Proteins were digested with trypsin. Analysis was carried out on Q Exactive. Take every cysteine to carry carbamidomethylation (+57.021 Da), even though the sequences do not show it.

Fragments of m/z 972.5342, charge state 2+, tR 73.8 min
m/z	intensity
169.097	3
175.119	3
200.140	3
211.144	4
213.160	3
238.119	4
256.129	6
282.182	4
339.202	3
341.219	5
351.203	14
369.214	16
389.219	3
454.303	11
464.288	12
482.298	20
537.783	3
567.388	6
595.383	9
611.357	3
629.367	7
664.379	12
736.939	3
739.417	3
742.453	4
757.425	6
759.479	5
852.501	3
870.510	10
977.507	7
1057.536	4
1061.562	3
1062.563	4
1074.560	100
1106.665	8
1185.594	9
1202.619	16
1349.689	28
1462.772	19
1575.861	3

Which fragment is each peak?
175.119 is y1, 664.379 is y5, 977.507 is y8, 1074.560 is y9, 537.783 is y9^2, 1202.619 is y10, 1349.689 is y11, 1462.772 is y12, 1575.861 is y13, 211.144 is b2, 282.182 is b3, 369.214 is b4, 482.298 is b5, 595.383 is b6, 742.453 is b7, 870.510 is b8, 1057.536 is y9-NH3, 1185.594 is y10-NH3, 351.203 is b4-H2O, 464.288 is b5-H2O, 852.501 is b8-H2O, 341.219 is a4, 454.303 is a5, 567.388 is a6, 169.097 is PA internal, 238.119 is PAS-H2O internal, 256.129 is PAS internal, 389.219 is LFQ internal, 629.367 is PASILF internal

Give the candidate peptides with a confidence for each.
- LPASILFQPPTDLFTQR | 99%

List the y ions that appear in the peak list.
y1, y5, y8, y9, y10, y11, y12 and y13.

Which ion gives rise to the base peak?
The signal at m/z 1074.560 corresponds to y9, namely the last 9 residues (PPTDLFTQR), charge 1+.